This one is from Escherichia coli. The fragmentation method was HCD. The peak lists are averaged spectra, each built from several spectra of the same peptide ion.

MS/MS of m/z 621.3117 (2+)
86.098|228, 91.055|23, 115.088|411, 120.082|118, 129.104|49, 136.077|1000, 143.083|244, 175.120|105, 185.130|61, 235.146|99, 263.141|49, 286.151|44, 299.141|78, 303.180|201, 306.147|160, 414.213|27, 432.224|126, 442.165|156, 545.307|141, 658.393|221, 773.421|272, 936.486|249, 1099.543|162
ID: (carb)-VYYDLLEQR
Conf.: 0.99
Modifications: carbamylation on the N-terminus
Molecular formula: C56H84N14O18
Bond coverage: 8 of 8
Taxon: Escherichia coli
Residues whose order the peaks leave open: none
Ions assigned: 86.098: imm L/I | 115.088: a_1 | 136.077: imm Y | 143.083: b_1 | 175.120: y_1 | 286.151: y_2-NH3 | 303.180: y_2 | 306.147: b_2 | 414.213: y_3-H2O | 432.224: y_3 | 442.165: internal YYD | 545.307: y_4 | 658.393: y_5 | 773.421: y_6 | 936.486: y_7 | 1099.543: y_8